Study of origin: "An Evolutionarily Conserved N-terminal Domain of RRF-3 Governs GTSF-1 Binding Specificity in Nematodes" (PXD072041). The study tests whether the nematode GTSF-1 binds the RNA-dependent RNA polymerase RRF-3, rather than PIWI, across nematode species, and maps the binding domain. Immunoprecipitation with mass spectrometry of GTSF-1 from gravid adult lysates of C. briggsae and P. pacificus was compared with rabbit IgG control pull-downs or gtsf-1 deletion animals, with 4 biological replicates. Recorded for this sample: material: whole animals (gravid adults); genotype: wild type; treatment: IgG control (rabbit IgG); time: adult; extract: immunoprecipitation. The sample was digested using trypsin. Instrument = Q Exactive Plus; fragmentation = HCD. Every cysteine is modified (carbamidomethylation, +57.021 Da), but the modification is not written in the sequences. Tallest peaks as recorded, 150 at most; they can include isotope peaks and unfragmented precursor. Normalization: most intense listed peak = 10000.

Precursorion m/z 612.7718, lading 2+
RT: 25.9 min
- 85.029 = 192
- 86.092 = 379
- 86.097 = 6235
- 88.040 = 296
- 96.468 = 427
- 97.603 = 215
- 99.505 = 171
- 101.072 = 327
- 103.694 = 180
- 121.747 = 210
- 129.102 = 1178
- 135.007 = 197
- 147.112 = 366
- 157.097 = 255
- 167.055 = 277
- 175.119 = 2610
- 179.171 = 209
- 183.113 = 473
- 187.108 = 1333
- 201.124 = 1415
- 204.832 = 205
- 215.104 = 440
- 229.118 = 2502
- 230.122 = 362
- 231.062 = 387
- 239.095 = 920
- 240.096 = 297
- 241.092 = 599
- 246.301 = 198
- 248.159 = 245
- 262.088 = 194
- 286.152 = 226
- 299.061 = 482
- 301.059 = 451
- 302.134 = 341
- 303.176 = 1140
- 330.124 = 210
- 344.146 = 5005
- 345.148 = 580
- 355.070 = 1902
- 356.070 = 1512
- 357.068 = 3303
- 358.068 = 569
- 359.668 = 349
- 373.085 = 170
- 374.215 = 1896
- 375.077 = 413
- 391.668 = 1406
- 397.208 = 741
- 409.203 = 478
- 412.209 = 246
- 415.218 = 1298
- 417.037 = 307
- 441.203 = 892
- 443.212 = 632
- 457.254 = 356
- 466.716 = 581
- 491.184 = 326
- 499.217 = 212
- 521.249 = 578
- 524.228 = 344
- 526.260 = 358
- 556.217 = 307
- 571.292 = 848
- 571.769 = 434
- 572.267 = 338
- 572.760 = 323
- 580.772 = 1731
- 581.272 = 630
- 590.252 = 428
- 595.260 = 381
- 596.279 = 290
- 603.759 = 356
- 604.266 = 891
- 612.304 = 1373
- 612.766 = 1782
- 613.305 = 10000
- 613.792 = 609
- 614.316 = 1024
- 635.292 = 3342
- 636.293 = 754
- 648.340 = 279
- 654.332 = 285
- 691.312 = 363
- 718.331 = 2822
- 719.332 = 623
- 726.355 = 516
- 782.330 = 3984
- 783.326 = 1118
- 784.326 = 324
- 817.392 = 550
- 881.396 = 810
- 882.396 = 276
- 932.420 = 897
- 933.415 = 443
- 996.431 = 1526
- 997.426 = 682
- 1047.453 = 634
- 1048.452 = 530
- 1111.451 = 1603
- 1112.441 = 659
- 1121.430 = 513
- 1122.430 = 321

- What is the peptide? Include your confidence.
  1. LDDVM[+15.9949]NM[+15.9949]AQR	firm

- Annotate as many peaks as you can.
  86.097 (imm L/I), 88.040 (imm D), 101.072 (imm Q), 175.119 (y1), 187.108 (internal-DV-CO), 201.124 (a2), 215.104 (internal-DV), 229.118 (b2), 230.122 (b2 13C), 231.062 (internal-DD), 262.088 (internal-M[+15.9949]N), 286.152 (y2-NH3), 303.176 (y2), 344.146 (b3), 345.148 (b3 13C), 359.668 (y6-CH4SO 2+), 374.215 (y3), 391.668 (y6 2+), 409.203 (y7-CH4SO 2+), 415.218 (a4), 441.203 (y7 2+), 443.212 (b4), 457.254 (y4-CH4SO), 521.249 (y4), 571.292 (y5-CH4SO), 580.772 (prec-CH4SO 2+), 581.272 (prec-CH4SO 2+ 13C), 590.252 (b5), 603.759 (prec-H2O 2+), 635.292 (y5), 636.293 (y5 13C), 718.331 (y6-CH4SO), 719.332 (y6-CH4SO 13C), 782.330 (y6), 783.326 (y6 13C), 784.326 (y6 13C2), 881.396 (y7), 882.396 (y7 13C), 932.420 (y8-CH4SO), 996.431 (y8), 997.426 (y8 13C), 1047.453 (y9-CH4SO), 1048.452 (y9-CH4SO 13C), 1111.451 (y9)

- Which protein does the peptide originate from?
  Probable NADH dehydrogenase [ubiquinone] iron-sulfur protein 7, mitochondrial (WBGene00304376, A0A8R1Z3U8, Pristionchus pacificus), residues 54 to 63.